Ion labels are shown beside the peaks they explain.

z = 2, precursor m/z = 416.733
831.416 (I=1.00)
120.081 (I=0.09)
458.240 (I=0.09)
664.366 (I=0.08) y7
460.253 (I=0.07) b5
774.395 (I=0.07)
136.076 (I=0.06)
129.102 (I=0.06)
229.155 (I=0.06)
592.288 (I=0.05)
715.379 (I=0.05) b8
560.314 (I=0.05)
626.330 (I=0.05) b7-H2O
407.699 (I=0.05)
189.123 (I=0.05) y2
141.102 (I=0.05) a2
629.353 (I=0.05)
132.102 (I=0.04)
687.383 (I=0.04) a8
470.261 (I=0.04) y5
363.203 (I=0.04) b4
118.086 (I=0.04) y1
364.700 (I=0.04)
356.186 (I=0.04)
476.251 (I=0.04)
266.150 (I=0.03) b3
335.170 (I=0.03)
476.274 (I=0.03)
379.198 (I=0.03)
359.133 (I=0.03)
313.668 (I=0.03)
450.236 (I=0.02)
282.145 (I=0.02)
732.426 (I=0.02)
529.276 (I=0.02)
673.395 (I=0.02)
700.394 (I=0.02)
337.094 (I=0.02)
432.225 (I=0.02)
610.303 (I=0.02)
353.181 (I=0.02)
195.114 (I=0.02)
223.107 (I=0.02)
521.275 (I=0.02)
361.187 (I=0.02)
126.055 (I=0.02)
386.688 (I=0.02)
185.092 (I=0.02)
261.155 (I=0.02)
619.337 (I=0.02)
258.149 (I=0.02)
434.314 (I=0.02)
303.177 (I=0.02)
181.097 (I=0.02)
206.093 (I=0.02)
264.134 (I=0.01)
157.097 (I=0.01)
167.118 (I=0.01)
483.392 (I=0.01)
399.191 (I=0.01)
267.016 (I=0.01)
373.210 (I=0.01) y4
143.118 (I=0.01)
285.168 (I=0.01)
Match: APPPPPSAV
Match confidence: 99%
Modified residues: none; Formula: C39H61N9O11; Bond coverage: 6 of 8; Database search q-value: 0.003; Species: Homo sapiens; Precursor neutral mass: 831.451 Da; Order not shown by the fragments: A1-P2, P6-S7

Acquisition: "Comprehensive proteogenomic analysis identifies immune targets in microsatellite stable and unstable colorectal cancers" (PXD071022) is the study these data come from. In terms of species, the sample is from Homo sapiens. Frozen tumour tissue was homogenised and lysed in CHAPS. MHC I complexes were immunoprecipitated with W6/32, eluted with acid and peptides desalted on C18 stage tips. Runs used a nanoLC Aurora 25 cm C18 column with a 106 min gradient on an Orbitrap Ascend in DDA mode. Experimental condition: material: primary tumor tissue (colon); clinical group: gastrointestinal stromal tumor; extract: HLA class I peptides (W6/32 immunoprecipitation). The peptides under study were measured in the absence of a protease digestion step. Acquisition was done on Orbitrap Ascend.